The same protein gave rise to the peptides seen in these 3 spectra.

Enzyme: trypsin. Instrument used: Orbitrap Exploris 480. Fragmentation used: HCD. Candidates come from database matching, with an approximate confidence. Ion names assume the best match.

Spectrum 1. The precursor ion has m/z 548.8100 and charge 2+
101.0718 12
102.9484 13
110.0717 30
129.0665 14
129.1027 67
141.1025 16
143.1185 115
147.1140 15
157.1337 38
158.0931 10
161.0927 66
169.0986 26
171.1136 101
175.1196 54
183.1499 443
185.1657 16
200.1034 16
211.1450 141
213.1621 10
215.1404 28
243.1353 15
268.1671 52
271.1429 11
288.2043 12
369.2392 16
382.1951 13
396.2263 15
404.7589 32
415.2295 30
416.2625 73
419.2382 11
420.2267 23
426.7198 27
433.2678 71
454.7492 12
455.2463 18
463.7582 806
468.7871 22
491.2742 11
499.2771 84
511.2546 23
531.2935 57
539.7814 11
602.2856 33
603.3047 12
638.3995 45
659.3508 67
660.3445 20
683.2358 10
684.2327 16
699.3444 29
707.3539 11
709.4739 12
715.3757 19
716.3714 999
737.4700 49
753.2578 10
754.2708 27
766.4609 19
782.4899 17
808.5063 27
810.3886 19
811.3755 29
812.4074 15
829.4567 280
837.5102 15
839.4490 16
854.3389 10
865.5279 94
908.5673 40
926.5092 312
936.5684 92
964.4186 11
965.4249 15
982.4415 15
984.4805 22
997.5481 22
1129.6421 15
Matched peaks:
- 101.0718: imm(Q)
- 141.1025: AP-CO internal
- 143.1185: a2
- 158.0931: y1-NH3
- 169.0986: AP internal
- 171.1136: b2
- 175.1196: y1
- 183.1499: PI-CO internal
- 211.1450: PI internal
- 268.1671: b3
- 288.2043: y2
- 396.2263: PIGQ internal
- 415.2295: y7++
- 416.2625: y3
- 454.7492: y8-H2O++
- 455.2463: y8-NH3++
- 463.7582: y8++
- 499.2771: y9++
- 511.2546: PIGQD internal
- 531.2935: y4
- 659.3508: y5
- 699.3444: y6-NH3
- 716.3714: y6
- 829.4567: y7
- 926.5092: y8
- 997.5481: y9
Rank 1: VAPIGQDQLR
Confidence: very strong
Alternatives: nothing close

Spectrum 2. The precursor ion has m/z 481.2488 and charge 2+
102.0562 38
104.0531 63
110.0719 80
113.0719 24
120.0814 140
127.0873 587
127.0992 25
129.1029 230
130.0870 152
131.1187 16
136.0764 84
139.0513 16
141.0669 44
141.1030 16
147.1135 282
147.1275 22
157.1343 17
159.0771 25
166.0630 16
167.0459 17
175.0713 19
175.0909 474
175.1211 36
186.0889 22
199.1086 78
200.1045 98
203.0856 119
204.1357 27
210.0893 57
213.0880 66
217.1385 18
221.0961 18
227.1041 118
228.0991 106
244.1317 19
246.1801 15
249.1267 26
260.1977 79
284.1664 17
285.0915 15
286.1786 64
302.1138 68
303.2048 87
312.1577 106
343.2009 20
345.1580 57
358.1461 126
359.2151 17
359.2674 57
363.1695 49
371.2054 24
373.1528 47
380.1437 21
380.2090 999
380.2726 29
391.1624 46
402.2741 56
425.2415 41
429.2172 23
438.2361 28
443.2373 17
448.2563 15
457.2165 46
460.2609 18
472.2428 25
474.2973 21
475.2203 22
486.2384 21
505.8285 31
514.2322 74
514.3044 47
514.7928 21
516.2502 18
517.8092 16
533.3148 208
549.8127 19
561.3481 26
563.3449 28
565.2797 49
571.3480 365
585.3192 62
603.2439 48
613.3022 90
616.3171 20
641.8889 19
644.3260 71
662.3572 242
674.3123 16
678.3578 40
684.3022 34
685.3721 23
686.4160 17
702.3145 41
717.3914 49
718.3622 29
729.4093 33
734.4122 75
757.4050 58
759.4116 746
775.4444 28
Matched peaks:
- 102.0562: imm(E)
- 104.0531: imm(M)
- 129.1029: y1-H2O
- 130.0870: y1-NH3
- 147.1135: y1
- 175.0909: a2
- 199.1086: PE-CO internal
- 203.0856: b2
- 227.1041: PE internal
- 246.1801: y2
- 286.1786: y3-NH3
- 303.2048: y3
- 358.1461: MPE internal
- 371.2054: y7-H2O++
- 380.2090: y7++
- 402.2741: y4
- 457.2165: PEMV internal
- 472.2428: p-H2O++
- 514.2322: PEMVG internal
- 533.3148: y5
- 613.3022: PEMVGV internal
- 662.3572: y6
- 759.4116: y7
Rank 1: AMPEMVGVK
Confidence: very strong
Alternatives: nothing close

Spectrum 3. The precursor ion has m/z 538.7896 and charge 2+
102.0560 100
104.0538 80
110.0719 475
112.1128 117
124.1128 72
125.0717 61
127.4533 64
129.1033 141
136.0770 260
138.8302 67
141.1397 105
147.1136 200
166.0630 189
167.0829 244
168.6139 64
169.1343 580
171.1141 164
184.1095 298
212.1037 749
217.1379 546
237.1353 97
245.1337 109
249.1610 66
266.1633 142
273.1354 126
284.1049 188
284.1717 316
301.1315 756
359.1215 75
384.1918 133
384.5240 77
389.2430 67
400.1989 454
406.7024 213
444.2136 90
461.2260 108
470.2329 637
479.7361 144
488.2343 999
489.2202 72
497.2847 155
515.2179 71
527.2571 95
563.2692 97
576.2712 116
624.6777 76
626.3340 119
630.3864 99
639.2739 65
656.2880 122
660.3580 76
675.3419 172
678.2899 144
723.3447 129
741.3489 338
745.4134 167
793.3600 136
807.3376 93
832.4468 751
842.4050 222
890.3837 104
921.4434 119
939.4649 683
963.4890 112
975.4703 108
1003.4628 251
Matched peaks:
- 102.0560: imm(E)
- 104.0538: imm(M)
- 129.1033: y1-H2O
- 147.1136: y1
- 217.1379: a2
- 245.1337: b2
- 389.2430: y3
- 630.3864: y6
- 745.4134: y7
- 832.4468: y8
- 963.4890: y9
Rank 1: LMSDGALIEK
Confidence: very strong
Alternatives: nothing close

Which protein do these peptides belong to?
ABC transporter substrate-binding protein (C3Y92_18665, A0A4V0YRA8, Solidesulfovibrio carbinolicus).

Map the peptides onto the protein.
VAPIGQDQLR (60-69), AMPEMVGVK (266-274), LMSDGALIEK (275-284).

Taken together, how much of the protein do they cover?
29 of the 420 residues, or 7%.